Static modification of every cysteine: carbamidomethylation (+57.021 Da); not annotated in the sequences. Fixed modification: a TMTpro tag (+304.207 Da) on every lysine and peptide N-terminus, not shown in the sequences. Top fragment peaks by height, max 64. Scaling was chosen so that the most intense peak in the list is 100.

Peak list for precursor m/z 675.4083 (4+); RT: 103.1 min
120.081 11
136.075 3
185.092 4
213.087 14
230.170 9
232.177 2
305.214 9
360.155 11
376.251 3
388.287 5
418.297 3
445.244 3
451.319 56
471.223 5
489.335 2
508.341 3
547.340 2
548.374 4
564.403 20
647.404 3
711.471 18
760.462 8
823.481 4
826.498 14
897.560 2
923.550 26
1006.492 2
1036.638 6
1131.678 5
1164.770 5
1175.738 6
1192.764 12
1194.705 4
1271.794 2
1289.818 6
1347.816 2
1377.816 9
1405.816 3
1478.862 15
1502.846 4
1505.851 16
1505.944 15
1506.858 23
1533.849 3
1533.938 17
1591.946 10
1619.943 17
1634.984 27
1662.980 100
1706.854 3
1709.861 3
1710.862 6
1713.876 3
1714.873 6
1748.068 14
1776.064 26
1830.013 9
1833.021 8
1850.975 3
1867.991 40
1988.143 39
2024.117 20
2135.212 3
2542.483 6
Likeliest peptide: RGIEKPPFELPDFIK (confident, 99%)
Chemical formula: C109[13C]21H207N23[15N]6O31 | Theoretical neutral mass: 2697.6039 Da | Precursor error: +0.1 ppm | Share of listed intensity explained: 67% | Cleavages seen: 10 of 14 | Protein: Splicing factor 3B subunit 2 (Sf3b2, Q3UJB0) | Protein positions: 498-512 | Taxon: Mus musculus | Residues the ladder does not order: R1-E4, P7-F8
Annotation:
- imm. F, 120.081
- int PD-CO, 185.092
- int PD, 213.087
- cleaved tag, 305.214
- int PDF, 360.155
- y1, 451.319
- int PPFE, 471.223
- y2, 564.403
- y3, 711.471
- b4, 760.462
- b9-NH3^2, 823.481
- y4, 826.498
- y5, 923.550
- y6, 1036.638
- a5, 1164.770
- b5-NH3, 1175.738
- b5, 1192.764
- b6, 1289.818
- a8, 1505.944
- y10, 1506.858
- b8, 1533.938
- a9, 1634.984
- b9, 1662.980
- a10, 1748.068
- b10, 1776.064
- b12, 1988.143
- b13, 2135.212

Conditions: Biological source: Mus musculus. Recorded for this sample: material: chondrocytes; extract: total protein (unenriched); fraction: 03. Digestion was done with trypsin. Data were collected on Orbitrap Fusion Lumos.